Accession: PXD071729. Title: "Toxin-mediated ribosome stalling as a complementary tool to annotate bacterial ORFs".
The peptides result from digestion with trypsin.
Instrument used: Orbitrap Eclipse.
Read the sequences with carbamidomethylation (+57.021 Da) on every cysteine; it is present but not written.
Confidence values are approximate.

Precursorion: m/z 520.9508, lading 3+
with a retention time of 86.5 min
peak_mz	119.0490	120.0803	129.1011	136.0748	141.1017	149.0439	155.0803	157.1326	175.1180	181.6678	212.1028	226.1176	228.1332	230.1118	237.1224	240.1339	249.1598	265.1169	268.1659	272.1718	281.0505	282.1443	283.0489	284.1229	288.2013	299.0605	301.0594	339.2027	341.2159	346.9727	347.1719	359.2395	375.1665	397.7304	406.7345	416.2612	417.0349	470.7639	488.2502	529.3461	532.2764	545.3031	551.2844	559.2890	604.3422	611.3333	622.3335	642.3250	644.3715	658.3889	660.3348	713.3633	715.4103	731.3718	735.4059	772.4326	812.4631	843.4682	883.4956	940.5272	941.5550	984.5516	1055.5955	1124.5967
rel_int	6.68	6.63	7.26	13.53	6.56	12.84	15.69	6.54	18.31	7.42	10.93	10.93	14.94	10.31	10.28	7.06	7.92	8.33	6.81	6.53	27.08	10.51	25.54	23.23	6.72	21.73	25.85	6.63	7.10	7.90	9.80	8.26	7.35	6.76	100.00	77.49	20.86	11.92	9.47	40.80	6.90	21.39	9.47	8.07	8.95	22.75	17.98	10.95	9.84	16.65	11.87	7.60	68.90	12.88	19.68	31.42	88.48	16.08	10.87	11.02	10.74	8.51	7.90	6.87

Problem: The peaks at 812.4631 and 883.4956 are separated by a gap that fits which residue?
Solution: Gap: 71.0325 | Match: alanine (A) | Residue mass: 71.0371

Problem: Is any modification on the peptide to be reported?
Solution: No.

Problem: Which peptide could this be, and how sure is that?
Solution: GATYLATAPGELGLAR - very high

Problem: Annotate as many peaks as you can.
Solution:
- 136.0748: imm(Y)
- 155.0803: internal PG
- 175.1180: y1
- 212.1028: b3-H2O
- 226.1176: internal APG
- 230.1118: b3
- 237.1224: internal TY-CO
- 265.1169: internal TY
- 284.1229: internal PGE
- 359.2395: y3
- 375.1665: b4-H2O
- 397.7304: y8-H2O++
- 406.7345: y8++
- 416.2612: y4
- 488.2502: b5-H2O
- 529.3461: y5
- 559.2890: b6-H2O
- 658.3889: y6
- 660.3348: b7-H2O
- 715.4103: y7
- 731.3718: b8-H2O
- 812.4631: y8
- 883.4956: y9
- 984.5516: y10
Probable second peptide in the scan: VQLPPSPAGAVQELR [z=3] - b2 228.1332, y2 288.2013, b3 341.2159, y4 545.3031, y5 644.3715, y7 772.4326, y8 843.4682, y9 940.5272